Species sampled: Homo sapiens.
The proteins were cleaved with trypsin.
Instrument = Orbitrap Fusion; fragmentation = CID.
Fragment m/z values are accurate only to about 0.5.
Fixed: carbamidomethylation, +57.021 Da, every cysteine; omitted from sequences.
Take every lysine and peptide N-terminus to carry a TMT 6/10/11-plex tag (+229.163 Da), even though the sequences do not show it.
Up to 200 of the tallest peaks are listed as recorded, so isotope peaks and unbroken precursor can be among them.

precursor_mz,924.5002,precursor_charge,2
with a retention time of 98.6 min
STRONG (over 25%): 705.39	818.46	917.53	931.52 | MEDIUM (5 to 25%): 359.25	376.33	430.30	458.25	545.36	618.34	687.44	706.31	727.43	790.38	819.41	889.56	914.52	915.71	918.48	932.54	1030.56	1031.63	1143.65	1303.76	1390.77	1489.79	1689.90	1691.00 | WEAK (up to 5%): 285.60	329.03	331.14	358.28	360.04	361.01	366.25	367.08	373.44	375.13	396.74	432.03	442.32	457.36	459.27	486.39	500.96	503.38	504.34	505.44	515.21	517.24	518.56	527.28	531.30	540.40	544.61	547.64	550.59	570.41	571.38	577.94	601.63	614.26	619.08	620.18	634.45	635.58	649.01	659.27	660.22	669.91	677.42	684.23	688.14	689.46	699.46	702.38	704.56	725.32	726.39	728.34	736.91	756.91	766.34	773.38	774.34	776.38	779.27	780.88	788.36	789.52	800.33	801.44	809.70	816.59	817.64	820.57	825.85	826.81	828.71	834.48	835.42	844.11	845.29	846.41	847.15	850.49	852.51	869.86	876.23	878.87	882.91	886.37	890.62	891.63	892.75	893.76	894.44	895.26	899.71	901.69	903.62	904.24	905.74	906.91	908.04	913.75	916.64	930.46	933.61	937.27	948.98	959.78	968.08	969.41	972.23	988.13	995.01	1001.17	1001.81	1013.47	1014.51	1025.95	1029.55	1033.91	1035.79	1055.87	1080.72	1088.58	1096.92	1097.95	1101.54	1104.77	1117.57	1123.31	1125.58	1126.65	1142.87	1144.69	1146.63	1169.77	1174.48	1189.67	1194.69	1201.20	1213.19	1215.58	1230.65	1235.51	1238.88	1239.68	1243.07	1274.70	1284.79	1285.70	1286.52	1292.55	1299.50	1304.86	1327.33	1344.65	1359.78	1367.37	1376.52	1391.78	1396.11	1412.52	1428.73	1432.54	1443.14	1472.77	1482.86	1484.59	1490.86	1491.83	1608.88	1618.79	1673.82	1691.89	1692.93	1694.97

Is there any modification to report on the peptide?
No, nothing to report.

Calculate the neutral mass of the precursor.
First m/z − 1.00728, then × 2: 1846.986 Da.

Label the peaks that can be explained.
376.33 → y1
504.34 → y2
618.34 → y3
931.52 → y6
1030.56 → y7
1303.76 → y9
1390.77 → y10
1489.79 → y11
359.25 → b1
458.25 → b2
545.36 → b3
818.46 → b5
917.53 → b6
486.39 → y2-H2O
914.52 → y6-NH3
430.30 → a2
677.42 → a4
790.38 → a5
889.56 → a6
705.39 → b4 or y4
1143.65 → y8 or b8
915.71 → precursor-H2O^2
459.27 → b2 iso1
505.44 → y2 iso1
819.41 → b5 iso1
918.48 → b6 iso1
932.54 → y6 iso1
1031.63 → y7 iso1
1304.86 → y9 iso1
1391.78 → y10 iso1
1490.86 → y11 iso1

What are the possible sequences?
1. EVSCLVPESNQK (confident, 99%)

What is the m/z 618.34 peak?
The peak at m/z 618.34 comes from y3, that is, the last 3 residues (NQK), charge 1+.

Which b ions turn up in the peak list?
b1, b2, b3, b5 and b6.

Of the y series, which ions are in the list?
y1, y2, y3, y6, y7, y9, y10 and y11.